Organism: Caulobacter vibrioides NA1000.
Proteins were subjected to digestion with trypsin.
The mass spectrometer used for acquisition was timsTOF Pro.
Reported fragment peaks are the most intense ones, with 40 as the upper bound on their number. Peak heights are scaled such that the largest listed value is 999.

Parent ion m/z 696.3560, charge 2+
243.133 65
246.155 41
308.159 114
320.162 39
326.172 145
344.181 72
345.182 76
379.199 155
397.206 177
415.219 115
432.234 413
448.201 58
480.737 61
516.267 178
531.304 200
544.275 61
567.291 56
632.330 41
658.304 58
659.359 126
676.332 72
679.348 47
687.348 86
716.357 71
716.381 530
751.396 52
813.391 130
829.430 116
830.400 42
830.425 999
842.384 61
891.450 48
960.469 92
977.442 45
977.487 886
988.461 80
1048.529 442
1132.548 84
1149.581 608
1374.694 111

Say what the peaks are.
ion	m/z
y2 +AR	246.16
y3 +W	432.23
y4 +V	531.30
y5 +Q	659.36
y6 +G	716.38
y7 +N	830.43
y8 +F	977.49
y9 +A	1048.53
y10 +T	1149.58
b2 +EI	243.13
b3 +T	344.18
b4 +A	415.22
b6 +FN	676.33
b9 +GQV	960.47
y7-NH3	813.39
y8-NH3^2+	480.74
y10-NH3	1132.55
b3-H2O	326.17
b4-H2O	397.21
b5-H2O	544.28
parent-H2O^2+	687.35
TAF internal	320.16

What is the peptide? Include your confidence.
EITAFNGQVWAR
Confidence: 99%

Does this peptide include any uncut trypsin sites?
None.

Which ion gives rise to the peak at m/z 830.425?
At m/z 830.425: y7, corresponding to the last 7 residues (NGQVWAR), charge 1+.

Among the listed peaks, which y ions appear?
y2, y3, y4, y5, y6, y7, y8, y9 and y10.

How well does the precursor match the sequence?
The theoretical m/z is 696.3570, which gives an error of -1.4 ppm.